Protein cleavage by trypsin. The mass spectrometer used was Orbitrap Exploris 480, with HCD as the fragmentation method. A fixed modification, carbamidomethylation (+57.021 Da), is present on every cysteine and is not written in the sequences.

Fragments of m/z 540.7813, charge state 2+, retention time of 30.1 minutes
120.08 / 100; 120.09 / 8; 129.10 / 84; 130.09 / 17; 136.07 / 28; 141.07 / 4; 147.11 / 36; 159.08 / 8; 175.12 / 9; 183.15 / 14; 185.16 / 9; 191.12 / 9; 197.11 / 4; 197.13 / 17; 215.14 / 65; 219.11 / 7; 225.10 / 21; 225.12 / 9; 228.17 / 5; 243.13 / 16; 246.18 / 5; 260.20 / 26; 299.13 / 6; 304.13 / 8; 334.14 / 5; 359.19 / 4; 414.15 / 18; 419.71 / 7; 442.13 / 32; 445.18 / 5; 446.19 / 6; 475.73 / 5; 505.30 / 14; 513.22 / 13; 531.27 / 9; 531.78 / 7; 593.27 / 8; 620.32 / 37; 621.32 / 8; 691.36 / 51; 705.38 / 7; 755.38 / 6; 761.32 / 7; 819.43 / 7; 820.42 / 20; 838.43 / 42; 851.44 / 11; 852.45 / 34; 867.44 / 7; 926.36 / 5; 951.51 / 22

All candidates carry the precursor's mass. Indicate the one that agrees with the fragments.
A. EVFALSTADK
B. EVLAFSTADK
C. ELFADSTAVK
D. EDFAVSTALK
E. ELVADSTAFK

The answer is C. Looking at matched b and y ions, we get 5 for A, 4 for B, 9 for C, 3 for D and 5 for E.

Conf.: very strong
Ion assignments:
147.11	y1
246.18	y2
505.30	y5
620.32	y6
691.36	y7
838.43	y8
419.71	y8^2
951.51	y9
243.13	b2
129.10	y1-H2O
130.09	y1-NH3
228.17	y2-H2O
820.42	y8-H2O
225.12	b2-H2O
215.14	a2
531.78	precursor-H2O^2
191.12	int(FA-CO)
219.11	int(FA)
359.19	int(STAV)
120.08	F immonium